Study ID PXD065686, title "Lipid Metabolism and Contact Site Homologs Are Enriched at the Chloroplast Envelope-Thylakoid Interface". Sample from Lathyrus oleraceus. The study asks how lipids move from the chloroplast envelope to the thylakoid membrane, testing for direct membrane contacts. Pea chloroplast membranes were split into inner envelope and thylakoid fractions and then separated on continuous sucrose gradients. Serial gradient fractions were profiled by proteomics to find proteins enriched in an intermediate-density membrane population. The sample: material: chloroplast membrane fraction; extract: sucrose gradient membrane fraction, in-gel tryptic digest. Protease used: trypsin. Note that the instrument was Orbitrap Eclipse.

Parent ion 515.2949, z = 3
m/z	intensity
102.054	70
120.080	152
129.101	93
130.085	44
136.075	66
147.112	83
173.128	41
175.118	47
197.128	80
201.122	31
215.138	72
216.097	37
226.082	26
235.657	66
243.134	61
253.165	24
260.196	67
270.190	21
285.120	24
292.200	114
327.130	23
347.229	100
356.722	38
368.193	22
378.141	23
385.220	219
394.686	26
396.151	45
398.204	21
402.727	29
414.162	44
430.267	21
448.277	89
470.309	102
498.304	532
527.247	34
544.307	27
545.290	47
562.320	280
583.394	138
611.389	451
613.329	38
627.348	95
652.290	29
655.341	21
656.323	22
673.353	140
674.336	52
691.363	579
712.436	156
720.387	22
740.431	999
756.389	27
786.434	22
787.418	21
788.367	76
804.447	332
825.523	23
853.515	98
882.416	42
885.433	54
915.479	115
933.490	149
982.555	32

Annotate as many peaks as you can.
147.112 y1 +K, 260.196 y2 +L, 347.229 y3 +S, 448.277 y4 +T, 562.320 y5 +N, 691.363 y6 +E, 804.447 y7 +I, 402.727 y7++, 933.490 y8 +E, 270.190 b2 +LR, 385.220 b3 +D, 498.304 b4 +I, 611.389 b5 +L, 740.431 b6 +E, 853.515 b7 +I, 982.555 b8 +E, 129.101 y1-H2O, 130.085 y1-NH3, 430.267 y4-H2O, 544.307 y5-H2O, 545.290 y5-NH3, 673.353 y6-H2O, 674.336 y6-NH3, 786.434 y7-H2O, 787.418 y7-NH3, 915.479 y8-H2O, 253.165 b2-NH3, 368.193 b3-NH3, 470.309 a4, 583.394 a5, 712.436 a6, 825.523 a7, 173.128 internal-SL-CO, 201.122 internal-SL, 215.138 internal-LE-CO, 216.097 internal-NT, 243.134 internal-LE, 102.054 imm(E)

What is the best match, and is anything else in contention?
* LRDILEIENTSLK (99%)